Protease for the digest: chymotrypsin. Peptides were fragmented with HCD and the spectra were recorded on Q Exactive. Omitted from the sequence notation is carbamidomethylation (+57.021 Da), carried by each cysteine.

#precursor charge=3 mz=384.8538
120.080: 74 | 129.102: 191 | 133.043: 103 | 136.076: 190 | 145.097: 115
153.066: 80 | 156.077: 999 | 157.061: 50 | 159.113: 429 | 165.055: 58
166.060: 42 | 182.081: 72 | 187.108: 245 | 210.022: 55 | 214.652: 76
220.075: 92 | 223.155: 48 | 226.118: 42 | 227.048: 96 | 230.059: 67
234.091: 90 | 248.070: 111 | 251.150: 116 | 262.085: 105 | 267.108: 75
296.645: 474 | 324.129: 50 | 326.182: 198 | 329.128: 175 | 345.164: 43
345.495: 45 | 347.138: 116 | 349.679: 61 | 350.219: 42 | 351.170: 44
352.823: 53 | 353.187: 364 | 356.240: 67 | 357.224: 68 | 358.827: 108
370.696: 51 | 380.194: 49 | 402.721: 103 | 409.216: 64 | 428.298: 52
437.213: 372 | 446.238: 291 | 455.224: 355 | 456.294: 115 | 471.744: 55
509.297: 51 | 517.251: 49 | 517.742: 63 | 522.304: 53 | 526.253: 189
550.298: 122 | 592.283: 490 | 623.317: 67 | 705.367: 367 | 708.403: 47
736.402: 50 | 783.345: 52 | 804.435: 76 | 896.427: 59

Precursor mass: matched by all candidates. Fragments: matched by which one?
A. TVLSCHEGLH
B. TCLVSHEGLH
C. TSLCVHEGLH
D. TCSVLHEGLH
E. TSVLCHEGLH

D, namely TCSVLHEGLH. b and y ions matched: 6 for A, 8 for B, 6 for C, 12 for D and 6 for E.

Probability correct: 0.99
Marked peaks: 133.043 (immonium C(cam)), 156.077 (y1), 159.113 (int SV-CO), 187.108 (int SV), 220.075 (int CS-CO), 230.059 (int CS-H2O), 234.091 (a2), 248.070 (int CS), 251.150 (y2-H2O), 262.085 (b2), 267.108 (int HE), 296.645 (y5^2+), 324.129 (int HEG), 326.182 (y3), 329.128 (int CSV-H2O), 347.138 (int CSV), 350.219 (int VLH), 351.170 (y9^3+), 353.187 (y6^2+), 380.194 (int LHE), 402.721 (y7^2+), 437.213 (y4-H2O), 446.238 (y8^2+), 455.224 (y4), 517.251 (y9-H2O^2+), 526.253 (y9^2+), 592.283 (y5), 705.367 (y6), 804.435 (y7)